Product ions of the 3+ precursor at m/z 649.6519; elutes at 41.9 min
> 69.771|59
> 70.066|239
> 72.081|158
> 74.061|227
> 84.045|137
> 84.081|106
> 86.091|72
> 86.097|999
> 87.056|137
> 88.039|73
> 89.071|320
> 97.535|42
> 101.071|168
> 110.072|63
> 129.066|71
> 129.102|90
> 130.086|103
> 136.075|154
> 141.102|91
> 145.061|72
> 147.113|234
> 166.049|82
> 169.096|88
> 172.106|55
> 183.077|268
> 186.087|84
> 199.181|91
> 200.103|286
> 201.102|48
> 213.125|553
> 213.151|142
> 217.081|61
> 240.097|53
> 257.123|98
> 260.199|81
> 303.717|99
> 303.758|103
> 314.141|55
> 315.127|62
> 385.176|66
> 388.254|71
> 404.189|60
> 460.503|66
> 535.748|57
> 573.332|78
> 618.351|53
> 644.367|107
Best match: AQNAGTDTLNTDTANAQLK
Conf.: 0.90
Modifications: none
Precursor error: -0.1 ppm
Intensity explained: 56%
Neutral mass: 1945.934 Da
Peak identities:
- 147.113: y1 +K
- 74.061: y1 2+
- 260.199: y2 +L
- 388.254: y3 +Q
- 573.332: y5 +NA
- 644.367: y6 +A
- 200.103: b2 +AQ
- 314.141: b3 +N
- 385.176: b4 +A
- 129.102: y1-H2O
- 130.086: y1-NH3
- 183.077: b2-NH3
- 172.106: a2
- 129.066: int(AG)
- 186.087: int(NA)
- 217.081: int(TD)
- 257.123: int(ANA)
- 84.045: imm Q-NH3
- 84.081: imm K-NH3
- 86.097: imm L/I
- 87.056: imm N
- 88.039: imm D
- 101.071: imm Q

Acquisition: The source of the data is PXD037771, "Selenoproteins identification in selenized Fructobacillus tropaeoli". Taxonomy: Fructobacillus tropaeoli. enzyme=trypsin. Acquired on Q Exactive HF with HCD.